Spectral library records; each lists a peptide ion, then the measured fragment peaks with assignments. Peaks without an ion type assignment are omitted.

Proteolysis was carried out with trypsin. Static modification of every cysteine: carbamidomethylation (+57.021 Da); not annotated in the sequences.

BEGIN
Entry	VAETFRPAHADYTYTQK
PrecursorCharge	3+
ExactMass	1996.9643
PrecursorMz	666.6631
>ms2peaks
110.071|0.46 imm. H
120.081|0.21 imm. F
129.102|0.65 y1-H2O
130.086|0.36 y1-NH3
136.076|0.44 imm. Y
143.118|1.00 a2
147.113|0.58 y1
171.112|0.76 b2
201.087|0.14 int(AE)
257.160|0.22 y2-H2O
258.145|0.26 y2-NH3
272.160|0.09 a3
275.170|0.18 y2
376.218|0.32 y3
505.262|0.16 b9++
539.281|0.18 y4
598.294|0.22 b11++
721.344|0.39 b13-H2O++
730.351|0.24 b13++
799.386|0.15 y13++
803.392|0.31 y6
849.913|0.40 y14++
872.460|0.28 b8
905.428|0.16 y15-H2O++
905.930|0.20 y15-H2O++ 13C
914.436|0.62 y15++
918.418|0.21 y7
940.945|0.14 y16-H2O++
949.954|0.70 y16++
950.455|0.92 y16++ 13C
989.451|0.21 y8
END
Estimated probability: 99%

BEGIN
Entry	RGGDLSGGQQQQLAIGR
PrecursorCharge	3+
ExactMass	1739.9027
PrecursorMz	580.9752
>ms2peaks
101.071|0.46 imm. Q
173.128|0.19 int(LS-CO)
175.119|0.66 y1
186.087|0.21 int(GQ)
201.123|0.35 int(LS)
215.114|0.17 y2-NH3
232.140|0.87 y2
257.124|0.18 int(QQ)
284.645|0.25 b6-H2O++
345.224|0.52 y3
350.672|0.24 b8++
386.179|0.49 b4
416.261|1.00 y4
499.262|0.36 b5
529.346|0.86 y5
542.764|0.20 b11++
586.294|0.55 b6
640.377|0.20 y6-NH3
643.314|0.60 b7
657.404|0.80 y6
690.331|0.20 b14-NH3++
700.338|0.76 b8
768.435|0.18 y7-NH3
785.460|0.63 y7
800.399|0.28 a9
828.394|0.74 b9
913.516|0.20 y8
928.458|0.21 a10
956.449|0.24 b10
1084.522|0.38 b11
END
Estimated probability: 99%

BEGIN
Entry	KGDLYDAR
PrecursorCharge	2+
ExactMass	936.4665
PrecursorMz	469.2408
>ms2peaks
136.076|0.15 imm. Y
158.092|0.03 y1-NH3
169.097|0.03 b2-NH3
175.119|0.31 y1
186.124|0.05 b2
201.123|0.45 int(DL-CO)
229.118|0.20 int(DL)
246.156|1.00 y2
284.124|0.11 b3-NH3
301.149|0.03 b3
460.725|0.14 precursor-NH3++
524.246|0.11 y4
637.331|0.28 y5
692.321|0.11 b6
752.353|0.14 y6
809.377|0.76 y7
END
Estimated probability: 99%

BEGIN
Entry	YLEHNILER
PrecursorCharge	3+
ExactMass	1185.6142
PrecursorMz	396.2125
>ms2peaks
110.072|0.22 imm. H
112.087|0.03 imm. R-NH3
136.076|1.00 imm. Y
158.092|0.07 y1-NH3
175.119|0.31 y1
228.134|0.02 int(NI)
249.098|0.10 int(EH-H2O)
249.159|0.18 a2
252.108|0.06 int(HN)
267.108|0.09 int(EH)
277.154|0.02 b2
304.162|0.11 y2
363.140|0.06 int(EHN-H2O)
380.192|0.05 int(LEH)
381.149|0.03 int(EHN)
382.706|0.02 y6-NH3++
391.218|0.28 y6++
417.245|0.28 y3
446.733|0.10 y7-H2O++
455.738|0.02 y7++
494.234|0.03 int(LEHN)
512.281|0.05 y8++
530.329|0.13 y4
627.345|0.03 y5-NH3
644.372|0.32 y5
657.298|0.02 b5
781.430|0.12 y6
END
Estimated probability: 99%

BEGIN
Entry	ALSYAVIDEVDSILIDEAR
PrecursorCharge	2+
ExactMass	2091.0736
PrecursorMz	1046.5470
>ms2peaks
136.076|0.12 imm. Y
143.118|0.06 int(AV-CO)
171.113|0.05 int(AV)
175.119|0.14 y1
183.112|0.04 int(LS-H2O)
201.123|0.06 int(LS)
207.113|0.05 int(YA-CO)
235.107|0.04 int(YA)
246.156|0.17 y2
375.198|0.38 y3
417.213|0.14 b4-H2O
478.266|0.04 a5
488.249|0.15 b5-H2O
490.225|0.27 y4
506.260|0.06 b5
577.336|0.04 a6
587.316|0.33 b6-H2O
603.308|0.25 y5
605.328|0.10 b6
716.392|0.26 y6
829.479|0.08 y7
916.508|0.42 y8
1031.535|0.48 y9
1130.597|0.32 y10
1259.642|0.38 y11
1374.674|0.87 y12
1487.756|1.00 y13
1586.824|0.25 y14
END
Estimated probability: 99%